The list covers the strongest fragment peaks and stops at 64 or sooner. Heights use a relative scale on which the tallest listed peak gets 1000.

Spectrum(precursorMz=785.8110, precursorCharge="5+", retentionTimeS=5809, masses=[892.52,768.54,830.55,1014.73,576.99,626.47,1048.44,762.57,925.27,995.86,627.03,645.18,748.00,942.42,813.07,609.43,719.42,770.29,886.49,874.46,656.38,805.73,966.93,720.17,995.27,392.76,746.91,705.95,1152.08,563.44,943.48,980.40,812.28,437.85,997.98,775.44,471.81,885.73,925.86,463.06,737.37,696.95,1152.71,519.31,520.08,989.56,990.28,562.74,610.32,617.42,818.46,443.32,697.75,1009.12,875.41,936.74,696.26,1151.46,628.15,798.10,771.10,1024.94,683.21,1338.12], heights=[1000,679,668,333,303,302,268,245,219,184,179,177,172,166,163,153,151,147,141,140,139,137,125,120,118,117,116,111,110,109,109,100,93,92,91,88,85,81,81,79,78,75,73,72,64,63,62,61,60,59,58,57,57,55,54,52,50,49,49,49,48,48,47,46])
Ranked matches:
1. (+304.21)-VDHQTGPIVWGEPGTN(+0.98)GQHAFYQLIHQGTK(+304.21) [60%]
2. (+304.21)-VDHQTGPIVWGEPGTNGQHAFYQ(+0.98)LIHQGTK(+304.21) [5%]
These differ only in where the modification sits.
Ions assigned (best match): y3 609.43, y4 737.37, y5 874.46, y5^2+ 437.85, y15^3+ 683.21, y18^2+ 1152.08, y18^3+ 768.54, y20^3+ 830.55, y21^3+ 892.52, y24^3+ 995.27, b2 519.31, b3 656.38, b4^2+ 392.76, b5^2+ 443.32, b6 942.42, b6^2+ 471.81, b8 1152.71, b8^2+ 576.99, b9^2+ 626.47, b11^2+ 748.00, b12^2+ 812.28, b16^2+ 997.98, b24^3+ 980.40, b10^2+ or y4-H2O 719.42, y22^3+ or b6-NH3 925.27, y3 isotope 610.32, y5 isotope 875.41, b6 isotope 943.48

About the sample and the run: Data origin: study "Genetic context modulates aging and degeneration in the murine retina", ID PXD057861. In terms of species, the sample is from Mus musculus. Sample conditions: material: retina; mixed conditions: nine mouse strains at 4, 12 and 18 months, both sexes, plus pooled carrier channel. Enzymatic digestion was performed using trypsin. The peptide ions were fragmented by CID; the mass spectrometer was Orbitrap Eclipse. Fragments were measured at unit resolution, so match them within 0.5 m/z.